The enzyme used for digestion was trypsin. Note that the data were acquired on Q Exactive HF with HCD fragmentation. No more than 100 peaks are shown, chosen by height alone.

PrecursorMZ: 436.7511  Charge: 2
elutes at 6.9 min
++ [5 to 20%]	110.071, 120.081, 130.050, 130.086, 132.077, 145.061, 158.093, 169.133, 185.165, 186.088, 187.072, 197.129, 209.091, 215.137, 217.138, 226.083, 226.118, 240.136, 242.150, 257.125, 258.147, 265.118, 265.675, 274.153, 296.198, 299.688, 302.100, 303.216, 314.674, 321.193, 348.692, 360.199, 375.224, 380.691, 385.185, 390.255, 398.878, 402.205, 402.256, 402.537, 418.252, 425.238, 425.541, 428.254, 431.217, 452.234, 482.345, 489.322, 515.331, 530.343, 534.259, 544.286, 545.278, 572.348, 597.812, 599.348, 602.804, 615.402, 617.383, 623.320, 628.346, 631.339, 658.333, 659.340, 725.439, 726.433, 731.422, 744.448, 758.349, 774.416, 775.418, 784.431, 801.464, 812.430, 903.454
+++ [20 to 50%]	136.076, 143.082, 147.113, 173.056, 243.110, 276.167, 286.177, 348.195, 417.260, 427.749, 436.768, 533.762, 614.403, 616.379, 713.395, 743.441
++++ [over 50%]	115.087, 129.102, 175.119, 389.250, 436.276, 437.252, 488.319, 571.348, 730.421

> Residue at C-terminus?
Arginine [R].

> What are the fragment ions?
115.087 a2, 143.082 b2, 158.093 y1-NH3, 175.119 y1, 257.125 b3, 276.167 y2, 299.688 y5-H2O 2+, 385.185 b4, 389.250 y3, 390.255 y3 13C, 427.749 p-H2O 2+, 428.254 p-H2O 2+ 13C, 488.319 y4, 489.322 y4 13C, 599.348 y5-NH3, 616.379 y5, 617.383 y5 13C, 713.395 y6-NH3, 730.421 y6, 731.422 y6 13C, 784.431 y7-NH3, 801.464 y7

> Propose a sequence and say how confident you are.
AANQVLTR
Conf.: confident, 99%
Probable second peptide in the scan: NKYEDEINKR [z=3] - 303.216 y2, 417.260 y3, 530.343 y4, 774.416 y6, 903.454 y7